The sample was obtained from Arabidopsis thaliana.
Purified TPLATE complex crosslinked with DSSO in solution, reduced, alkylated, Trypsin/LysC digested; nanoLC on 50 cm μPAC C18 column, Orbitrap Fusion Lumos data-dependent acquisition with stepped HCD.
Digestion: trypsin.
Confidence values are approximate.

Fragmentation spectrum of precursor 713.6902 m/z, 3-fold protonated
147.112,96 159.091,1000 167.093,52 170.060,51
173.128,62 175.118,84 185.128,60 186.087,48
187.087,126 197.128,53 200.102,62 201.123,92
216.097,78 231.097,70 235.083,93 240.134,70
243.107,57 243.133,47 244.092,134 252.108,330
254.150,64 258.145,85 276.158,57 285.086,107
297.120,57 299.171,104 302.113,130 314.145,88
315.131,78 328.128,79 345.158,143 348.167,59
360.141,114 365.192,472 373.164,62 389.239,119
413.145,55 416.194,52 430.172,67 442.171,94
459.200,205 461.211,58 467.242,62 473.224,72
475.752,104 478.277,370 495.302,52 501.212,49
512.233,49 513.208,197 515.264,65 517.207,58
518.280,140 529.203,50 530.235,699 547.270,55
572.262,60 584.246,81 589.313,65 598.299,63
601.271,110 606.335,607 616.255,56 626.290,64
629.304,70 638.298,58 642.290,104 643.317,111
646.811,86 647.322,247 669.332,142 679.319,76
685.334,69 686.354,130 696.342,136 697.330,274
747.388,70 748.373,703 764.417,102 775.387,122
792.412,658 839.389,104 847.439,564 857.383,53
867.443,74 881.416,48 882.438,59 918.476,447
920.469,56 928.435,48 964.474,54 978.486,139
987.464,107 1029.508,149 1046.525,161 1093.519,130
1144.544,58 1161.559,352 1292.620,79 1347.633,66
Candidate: NHLIQWWDQAVTEELEK [confident]
Chemical formula: C97H143N25O30
Theoretical neutral mass: 2138.0433 Da
Mass error: +2.6 ppm
Share of listed intensity explained: 64%
Bond coverage: 15 of 16
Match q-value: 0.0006
Assignments:
159.091,Imm-W
748.373,y(6)
792.412,b(6)
606.335,b(5)
847.439,y(7)
365.192,b(3)
918.476,y(8)
478.277,b(4)
1161.559,y(10)
252.108,b(2)
647.322,y(5)
1046.525,y(9)
1029.508,y(9)-NH3
518.280,y(4)
978.486,b(7)
696.342,b(11)^2
244.092,int(DQ)
1093.519,b(8)
302.113,int(WD)
775.387,b(6)-NH3
389.239,y(3)
360.141,int(TEE)
299.171,int(QAV)
764.417,a(6)
147.112,y(1)
235.083,b(2)-NH3
201.123,int(VT)
646.811,b(10)^2
258.145,y(2)-H2O
1292.620,b(10)
216.097,int(DQ-CO)
315.131,int(DQA)
473.224,int(TEEL)
231.097,int(TE)
430.172,int(WDQ)
1347.633,y(11)
589.313,b(5)-NH3
373.164,int(WW)
173.128,int(VT-CO)
200.102,int(QA)
348.167,b(3)-NH3
638.298,b(10)-NH3^2
1144.544,y(10)-NH3
276.158,y(2)
243.133,int(EL)